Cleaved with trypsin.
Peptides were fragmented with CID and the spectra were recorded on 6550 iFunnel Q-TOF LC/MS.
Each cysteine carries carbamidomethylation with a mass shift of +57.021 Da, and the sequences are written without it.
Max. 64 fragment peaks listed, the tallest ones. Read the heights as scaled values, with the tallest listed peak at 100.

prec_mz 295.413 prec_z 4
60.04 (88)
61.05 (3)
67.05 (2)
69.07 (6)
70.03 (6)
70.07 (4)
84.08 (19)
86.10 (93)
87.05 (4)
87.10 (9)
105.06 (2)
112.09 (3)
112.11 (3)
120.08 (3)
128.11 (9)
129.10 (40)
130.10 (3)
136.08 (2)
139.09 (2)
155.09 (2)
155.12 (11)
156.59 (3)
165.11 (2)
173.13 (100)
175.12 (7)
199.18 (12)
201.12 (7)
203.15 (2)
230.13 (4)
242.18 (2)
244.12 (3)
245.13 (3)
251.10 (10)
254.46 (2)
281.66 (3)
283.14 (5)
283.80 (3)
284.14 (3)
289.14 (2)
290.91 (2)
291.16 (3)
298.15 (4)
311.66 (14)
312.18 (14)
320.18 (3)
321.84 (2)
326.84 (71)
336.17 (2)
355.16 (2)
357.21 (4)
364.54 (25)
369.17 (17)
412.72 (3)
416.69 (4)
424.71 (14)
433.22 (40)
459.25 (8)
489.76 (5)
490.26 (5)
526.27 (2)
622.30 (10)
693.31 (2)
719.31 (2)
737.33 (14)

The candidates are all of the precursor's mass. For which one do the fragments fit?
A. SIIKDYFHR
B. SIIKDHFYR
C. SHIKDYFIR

A
b and y ions that find a matching peak: 15 for A, 11 for B and 3 for C.

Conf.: 0.99
Matched peaks: 175.12 y1; 312.18 y2; 156.59 y2++; 459.25 y3; 230.13 y3++; 622.30 y4; 311.66 y4++; 737.33 y5; 369.17 y5++; 433.22 y6++; 289.14 y6+++; 489.76 y7++; 326.84 y7+++; 364.54 y8+++; 201.12 b2; 719.31 y5-H2O; 424.71 y6-NH3++; 60.04 a1; 173.13 a2; 290.91 precursor-H2O++++; 242.18 int. IK; 84.08 imm K-NH3; 86.10 imm L/I; 112.09 imm R-NH3; 120.08 imm F; 136.08 imm Y; 61.05 a1 M+1; 490.26 y7++ M+1